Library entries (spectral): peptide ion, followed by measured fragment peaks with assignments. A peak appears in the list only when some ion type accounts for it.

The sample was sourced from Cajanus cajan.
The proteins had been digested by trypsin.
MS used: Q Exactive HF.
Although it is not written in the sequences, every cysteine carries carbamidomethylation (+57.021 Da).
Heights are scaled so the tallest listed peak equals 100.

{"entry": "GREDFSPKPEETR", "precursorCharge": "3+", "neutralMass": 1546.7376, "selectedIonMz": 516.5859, "MZ": [158.092, 175.119, 197.103, 199.108, 214.129, 226.155, 227.103, 259.140, 276.166, 316.155, 337.647, 343.173, 356.145, 405.209, 458.198, 534.253, 577.272, 605.268, 613.294, 614.278, 631.304, 664.304, 674.289, 692.299, 759.402, 856.449, 917.449], "i": [2, 9, 2, 5, 2, 27, 7, 2, 24, 10, 2, 2, 5, 8, 37, 14, 2, 16, 2, 4, 100, 19, 15, 44, 6, 8, 11], "annotation": ["y1-NH3", "y1", "b2-NH3", "int(PE-CO)", "b2", "int(PK)", "int(PE)", "y2-NH3", "y2", "y5 2+", "b6-H2O 2+", "b3", "int(PEE)", "y3", "b4", "y4", "a5", "b5", "y5-H2O", "y5-NH3", "y5", "a6", "b6-H2O", "b6", "y6", "y7", "b8"]}
Chance of being right: 99%

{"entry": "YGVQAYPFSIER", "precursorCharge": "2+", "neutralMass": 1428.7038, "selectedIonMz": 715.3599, "MZ": [136.076, 157.097, 172.108, 175.119, 193.097, 200.103, 217.134, 221.092, 228.134, 235.108, 245.128, 285.155, 320.159, 332.160, 356.193, 363.166, 374.702, 417.247, 431.193, 491.261, 504.278, 519.254, 546.777, 574.289, 651.346, 730.388, 731.373, 748.398, 893.451, 894.436, 911.461, 982.498, 1092.549, 1093.531, 1110.557, 1209.620, 1266.648], "i": [31, 4, 4, 16, 4, 4, 2, 28, 9, 2, 2, 7, 6, 4, 5, 5, 6, 4, 1, 2, 5, 2, 5, 2, 8, 4, 7, 100, 3, 4, 55, 58, 5, 13, 29, 2, 7], "annotation": ["immonium Y", "int(GV)", "int(QA-CO)", "y1", "a2", "int(QA)", "int(PF-CO)", "b2", "int(VQ)", "int(AY)", "int(PF)", "int(GVQ)", "b3", "int(AYP)", "int(GVQA)", "int(QAY)", "y6 2+", "y3", "b4-NH3", "a5", "y4", "b5", "y9-H2O 2+", "int(PFSIE)", "y5", "y6-H2O", "y6-NH3", "y6", "y7-H2O", "y7-NH3", "y7", "y8", "y9-H2O", "y9-NH3", "y9", "y10", "y11"]}
Chance of being right: 99%

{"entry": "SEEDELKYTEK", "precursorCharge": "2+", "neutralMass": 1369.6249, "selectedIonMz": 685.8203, "MZ": [130.087, 147.113, 189.087, 217.082, 242.185, 245.076, 258.145, 374.120, 377.203, 540.266, 568.778, 668.363, 781.445, 910.484, 1025.515, 1136.539, 1154.562], "i": [40, 14, 100, 81, 9, 10, 28, 11, 18, 37, 13, 32, 34, 11, 27, 11, 51], "annotation": ["y1-NH3", "y1", "a2", "b2", "int(LK)", "int(ED)", "y2-H2O", "int(EED)", "y3", "y4", "y9-H2O 2+", "y5", "y6", "y7", "y8", "y9-H2O", "y9"]}
Chance of being right: 99%